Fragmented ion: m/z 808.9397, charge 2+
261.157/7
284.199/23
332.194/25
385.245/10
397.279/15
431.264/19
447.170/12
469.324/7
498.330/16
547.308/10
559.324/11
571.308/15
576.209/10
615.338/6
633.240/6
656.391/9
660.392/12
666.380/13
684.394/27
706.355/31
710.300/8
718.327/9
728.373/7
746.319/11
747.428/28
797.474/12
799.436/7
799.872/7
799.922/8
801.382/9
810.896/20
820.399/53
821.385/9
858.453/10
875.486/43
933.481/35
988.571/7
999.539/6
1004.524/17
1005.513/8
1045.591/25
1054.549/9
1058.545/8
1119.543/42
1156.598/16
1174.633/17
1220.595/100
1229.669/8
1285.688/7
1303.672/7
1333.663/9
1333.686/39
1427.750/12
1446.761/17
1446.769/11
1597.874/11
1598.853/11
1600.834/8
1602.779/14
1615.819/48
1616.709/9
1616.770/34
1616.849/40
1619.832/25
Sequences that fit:
* GLIITDALNM[Oxidation]GAVANK, probability 0.99
Modified residues: oxidation on M10
Formula: C69H121N19O23S
Explained intensity: 48%
Backbone bonds with an ion: 12 of 15
Precursor neutral mass: 1615.865 Da
Fragment matches:
261.157 y2
284.199 b3
332.194 y3
397.279 b4
431.264 y4
498.330 b5
559.324 y6
666.380 b7-H2O
684.394 b7
706.355 y7
797.474 b8
799.922 parent-H2O 2+
820.399 y8
933.481 y9
1004.524 y10
1058.545 b10
1119.543 y11
1156.598 y12-CH4SO
1220.595 y12
1285.688 b13
1333.686 y13
1446.761 y14

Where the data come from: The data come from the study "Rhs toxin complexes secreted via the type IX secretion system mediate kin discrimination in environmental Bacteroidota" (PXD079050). organism=Chryseobacterium nematophagum. Conditions of this sample: material: culture supernatant (secreted proteins); time: overnight culture; extract: TCA precipitation. Proteins were subjected to digestion with trypsin. Note that the instrument was timsTOF HT.